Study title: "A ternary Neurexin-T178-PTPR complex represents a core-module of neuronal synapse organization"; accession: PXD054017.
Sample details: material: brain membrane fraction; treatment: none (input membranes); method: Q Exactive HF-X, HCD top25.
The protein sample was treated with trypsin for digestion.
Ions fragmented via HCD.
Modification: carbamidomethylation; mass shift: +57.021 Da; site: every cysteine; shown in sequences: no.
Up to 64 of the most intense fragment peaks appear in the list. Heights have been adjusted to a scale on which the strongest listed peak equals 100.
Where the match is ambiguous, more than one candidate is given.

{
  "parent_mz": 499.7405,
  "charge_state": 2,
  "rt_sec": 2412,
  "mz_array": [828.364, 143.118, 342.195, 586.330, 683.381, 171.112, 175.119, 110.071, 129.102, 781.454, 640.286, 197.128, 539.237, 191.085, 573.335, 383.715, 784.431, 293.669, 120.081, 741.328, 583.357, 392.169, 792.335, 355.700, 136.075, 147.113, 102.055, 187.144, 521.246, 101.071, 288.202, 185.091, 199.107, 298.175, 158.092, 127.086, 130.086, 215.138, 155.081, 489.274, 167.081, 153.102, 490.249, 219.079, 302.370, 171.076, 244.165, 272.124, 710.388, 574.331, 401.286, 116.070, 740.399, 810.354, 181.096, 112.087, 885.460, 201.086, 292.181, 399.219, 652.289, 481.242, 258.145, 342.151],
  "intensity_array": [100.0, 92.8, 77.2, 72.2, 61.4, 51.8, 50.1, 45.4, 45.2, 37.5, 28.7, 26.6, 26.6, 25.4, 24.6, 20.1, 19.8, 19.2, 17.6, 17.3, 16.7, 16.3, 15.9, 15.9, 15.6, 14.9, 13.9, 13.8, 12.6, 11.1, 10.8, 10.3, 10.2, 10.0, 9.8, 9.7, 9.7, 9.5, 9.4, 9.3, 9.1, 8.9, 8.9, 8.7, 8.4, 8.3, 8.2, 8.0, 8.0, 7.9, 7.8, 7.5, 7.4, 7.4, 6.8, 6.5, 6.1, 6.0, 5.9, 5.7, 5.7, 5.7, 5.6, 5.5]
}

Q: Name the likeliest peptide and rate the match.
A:
1) AVSTTFGCR	very high, 99%

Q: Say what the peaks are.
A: 175.119 is y1+ | 392.169 is y3+ | 539.237 is y4+ | 640.286 is y5+ | 741.328 is y6+ | 828.364 is y7+ | 171.112 is b2+ | 258.145 is b3+ | 158.092 is y1-NH3+ | 810.354 is y7-H2O+ | 153.102 is b2-H2O+ | 143.118 is a2+ | 112.087 is R-NH3 immonium | 120.081 is F immonium

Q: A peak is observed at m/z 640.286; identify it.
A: That's y5+ at m/z 640.286, in other words the last 5 residues (TFGCR), charge 1+.

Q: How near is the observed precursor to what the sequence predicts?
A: The calculated m/z is 499.7398, so the error is +1.3 ppm.